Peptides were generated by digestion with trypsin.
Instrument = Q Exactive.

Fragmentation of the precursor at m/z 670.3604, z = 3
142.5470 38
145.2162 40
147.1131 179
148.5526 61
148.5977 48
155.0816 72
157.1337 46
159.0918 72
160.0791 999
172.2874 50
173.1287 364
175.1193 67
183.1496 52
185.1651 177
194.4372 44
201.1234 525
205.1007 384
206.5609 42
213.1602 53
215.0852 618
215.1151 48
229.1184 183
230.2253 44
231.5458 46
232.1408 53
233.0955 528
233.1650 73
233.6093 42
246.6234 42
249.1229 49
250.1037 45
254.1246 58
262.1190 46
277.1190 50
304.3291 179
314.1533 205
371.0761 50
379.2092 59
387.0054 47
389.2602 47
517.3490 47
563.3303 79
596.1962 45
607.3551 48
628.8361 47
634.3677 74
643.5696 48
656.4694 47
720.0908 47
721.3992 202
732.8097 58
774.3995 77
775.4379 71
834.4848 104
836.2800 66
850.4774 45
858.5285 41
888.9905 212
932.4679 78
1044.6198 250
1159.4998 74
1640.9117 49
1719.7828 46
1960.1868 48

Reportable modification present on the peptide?
None to report.

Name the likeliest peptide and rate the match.
1. MTVESFNRPLLSAALFGR | almost certain

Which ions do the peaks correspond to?
b(2)-H2O 215.0852, b(2) 233.0955, a(2) 205.1007, y(10) 1044.6198, y(16)²⁺ 888.9905, b(3)-H2O 314.1533, y(7) 721.3992, y(8) 834.4848, y(5) 563.3303, y(6) 634.3677, y(1) 175.1193, y(3) 379.2092, y(2) 232.1408, y(2)-NH3 215.1151